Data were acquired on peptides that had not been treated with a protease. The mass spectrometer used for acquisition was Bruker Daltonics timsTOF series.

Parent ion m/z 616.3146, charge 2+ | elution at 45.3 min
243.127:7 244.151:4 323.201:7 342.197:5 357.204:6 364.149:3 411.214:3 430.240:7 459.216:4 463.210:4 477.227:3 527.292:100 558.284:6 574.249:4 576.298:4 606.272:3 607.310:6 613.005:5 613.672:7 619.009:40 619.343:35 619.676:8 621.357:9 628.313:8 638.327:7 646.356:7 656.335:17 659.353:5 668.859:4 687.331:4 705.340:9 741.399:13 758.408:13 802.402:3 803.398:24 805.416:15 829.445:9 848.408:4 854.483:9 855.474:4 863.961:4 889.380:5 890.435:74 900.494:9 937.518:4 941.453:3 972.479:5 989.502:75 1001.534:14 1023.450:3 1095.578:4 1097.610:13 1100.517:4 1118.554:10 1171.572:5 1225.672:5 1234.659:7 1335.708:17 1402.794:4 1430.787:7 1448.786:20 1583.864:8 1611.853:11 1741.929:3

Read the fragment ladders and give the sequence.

The precursor m/z of 616.3146 at charge 2+ translates to a neutral mass of 1230.615 Da.

Reading from the C-terminal end, the y series starts at water plus a proton (19.018):
y ion 430.240: +411.222 = a stretch that the mass alone does not identify
y ion 527.292: +97.052 = P
y ion 656.335: +129.043 = E
y ion 803.398: +147.063 = F
y ion 890.435: +87.037 = S
y ion 989.502: +99.067 = V
y ion 1118.554: +129.052 = E
Gap between the last y ion and the whole peptide (MH+): 113.07 = L/I

b ions, from the N-terminus, starting at a proton (1.007):
b2 243.127: +242.120 = a gap that may be E + L/I, or K + N, or N + Q (this step gives no order)
b3 342.197: +99.070 = V
b5 576.298: +234.101 = a gap that may be A + Y, or F + S, or H + P (this step gives no order)
b6 705.340: +129.042 = E
b7 802.402: +97.062 = P
Taking water and the last b ion from MH+ leaves 411.21 = a stretch that the mass alone does not identify

The steps fix LEVSFEP{411.222}, where a mass stands for residues that they leave open. Read L as L or I.

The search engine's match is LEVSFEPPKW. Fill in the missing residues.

Gap 411.222 -> PKW (411.227)
Whole peptide: calculated 1230.628 Da, measured 1230.615.

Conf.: 99%
Peak labels:
* 430.240 = y3 +PKW
* 527.292 = y4 +P
* 656.335 = y5 +E
* 803.398 = y6 +F
* 890.435 = y7 +S
* 989.502 = y8 +V
* 1118.554 = y9 +E
* 243.127 = b2 +LE
* 342.197 = b3 +V
* 576.298 = b5 +SF
* 705.340 = b6 +E
* 802.402 = b7 +P
* 638.327 = y5-H2O
* 972.479 = y8-NH3
* 1100.517 = y9-H2O
* 411.214 = b4-H2O
* 558.284 = b5-H2O
* 687.331 = b6-H2O
* 607.310 = p-H2O(2+)
* 323.201 = int PPK
* 364.149 = int SFE
* 463.210 = int EVSF